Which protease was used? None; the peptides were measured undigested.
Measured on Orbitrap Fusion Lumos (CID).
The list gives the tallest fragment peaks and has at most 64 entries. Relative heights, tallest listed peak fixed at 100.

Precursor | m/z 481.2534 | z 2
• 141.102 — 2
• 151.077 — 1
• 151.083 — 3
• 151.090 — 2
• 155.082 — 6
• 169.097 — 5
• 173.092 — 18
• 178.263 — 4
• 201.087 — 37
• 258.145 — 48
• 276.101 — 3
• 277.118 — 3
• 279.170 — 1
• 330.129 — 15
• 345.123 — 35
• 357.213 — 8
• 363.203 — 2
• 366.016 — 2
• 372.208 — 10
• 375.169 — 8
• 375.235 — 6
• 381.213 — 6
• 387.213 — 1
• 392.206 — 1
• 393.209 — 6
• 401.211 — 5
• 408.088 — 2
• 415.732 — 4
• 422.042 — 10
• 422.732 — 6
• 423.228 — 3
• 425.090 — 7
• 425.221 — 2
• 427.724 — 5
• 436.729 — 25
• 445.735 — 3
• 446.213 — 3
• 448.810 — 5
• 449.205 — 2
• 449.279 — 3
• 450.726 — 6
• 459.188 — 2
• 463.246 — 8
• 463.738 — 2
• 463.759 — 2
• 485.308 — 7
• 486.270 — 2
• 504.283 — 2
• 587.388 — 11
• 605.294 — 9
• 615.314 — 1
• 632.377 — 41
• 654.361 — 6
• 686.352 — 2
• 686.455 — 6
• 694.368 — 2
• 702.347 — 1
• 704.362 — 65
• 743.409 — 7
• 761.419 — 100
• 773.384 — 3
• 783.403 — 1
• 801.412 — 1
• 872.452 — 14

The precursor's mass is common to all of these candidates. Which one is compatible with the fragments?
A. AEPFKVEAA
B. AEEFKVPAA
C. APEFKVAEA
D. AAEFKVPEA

Selected: B, AEEFKVPAA. Count the b and y ions that match: 8 for A, 15 for B, 6 for C and 5 for D.

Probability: 99%
Ion assignments:
| m/z | ion |
|---|---|
| 258.145 | y3+ |
| 357.213 | y4+ |
| 485.308 | y5+ |
| 632.377 | y6+ |
| 761.419 | y7+ |
| 381.213 | y7++ |
| 445.735 | y8++ |
| 201.087 | b2+ |
| 330.129 | b3+ |
| 605.294 | b5+ |
| 704.362 | b6+ |
| 801.412 | b7+ |
| 401.211 | b7++ |
| 872.452 | b8+ |
| 436.729 | b8++ |
| 743.409 | y7-H2O+ |
| 372.208 | y7-H2O++ |
| 459.188 | b4-H2O+ |
| 686.352 | b6-H2O+ |
| 783.403 | b7-H2O+ |
| 392.206 | b7-H2O++ |
| 427.724 | b8-H2O++ |
| 173.092 | a2+ |
| 141.102 | PA-CO internal |
| 169.097 | PA internal |
| 277.118 | EF internal |
| 504.283 | EFKV internal |
Looks chimeric with: M[+15.9949]QVLVSRI (2+), giving b2+ 276.101, b3+ 375.169, y3+ 375.235, y5+ 587.388, y6+ 686.455